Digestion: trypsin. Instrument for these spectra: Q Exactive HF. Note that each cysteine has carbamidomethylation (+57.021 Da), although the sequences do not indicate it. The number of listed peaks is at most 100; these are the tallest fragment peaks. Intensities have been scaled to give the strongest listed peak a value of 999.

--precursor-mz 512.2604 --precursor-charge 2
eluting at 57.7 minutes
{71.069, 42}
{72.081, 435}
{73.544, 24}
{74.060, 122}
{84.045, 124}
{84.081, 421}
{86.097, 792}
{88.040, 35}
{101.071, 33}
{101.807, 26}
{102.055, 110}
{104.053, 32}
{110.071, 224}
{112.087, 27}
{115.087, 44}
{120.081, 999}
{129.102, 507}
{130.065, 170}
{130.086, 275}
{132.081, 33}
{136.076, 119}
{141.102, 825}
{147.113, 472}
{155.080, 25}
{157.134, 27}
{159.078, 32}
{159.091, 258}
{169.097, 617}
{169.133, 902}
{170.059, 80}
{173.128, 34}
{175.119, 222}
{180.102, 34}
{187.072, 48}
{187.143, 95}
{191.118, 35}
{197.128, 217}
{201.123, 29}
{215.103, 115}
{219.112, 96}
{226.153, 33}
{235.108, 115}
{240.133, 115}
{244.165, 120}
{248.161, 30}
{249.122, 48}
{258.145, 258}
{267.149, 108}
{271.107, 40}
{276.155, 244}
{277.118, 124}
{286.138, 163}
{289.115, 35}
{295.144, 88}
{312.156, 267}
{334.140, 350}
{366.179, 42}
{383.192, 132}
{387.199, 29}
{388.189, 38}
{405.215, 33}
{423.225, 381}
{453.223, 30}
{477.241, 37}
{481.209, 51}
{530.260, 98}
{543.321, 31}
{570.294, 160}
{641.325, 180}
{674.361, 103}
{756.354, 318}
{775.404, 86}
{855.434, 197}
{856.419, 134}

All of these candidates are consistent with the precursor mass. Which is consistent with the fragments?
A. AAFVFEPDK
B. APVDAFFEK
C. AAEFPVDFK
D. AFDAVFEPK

B
b and y ions matched: 1 for A, 9 for B, 1 for C and 4 for D.

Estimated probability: 99%
Peak annotations: 72.081 is imm. V; 84.045 is imm. E-H2O; 84.081 is imm. K-NH3; 88.040 is imm. D; 102.055 is imm. E; 120.081 is imm. F; 129.102 is y1-H2O+; 130.086 is y1-NH3+; 141.102 is a2+; 147.113 is y1+; 159.078 is internal-DA-CO; 169.097 is b2+; 169.133 is internal-PV-CO; 187.072 is internal-DA; 191.118 is internal-AF-CO; 197.128 is internal-PV; 215.103 is internal-VD; 219.112 is internal-AF; 249.122 is internal-FE-CO; 258.145 is y2-H2O+; 267.149 is internal-FF-CO; 276.155 is y2+; 277.118 is internal-FE; 286.138 is internal-VDA; 295.144 is internal-FF; 312.156 is internal-PVD; 334.140 is internal-DAF; 366.179 is internal-AFF; 383.192 is b4+; 405.215 is y3-H2O+; 423.225 is y3+; 481.209 is internal-DAFF; 530.260 is internal-PVDAF; 570.294 is y4+; 641.325 is y5+; 756.354 is y6+; 855.434 is y7+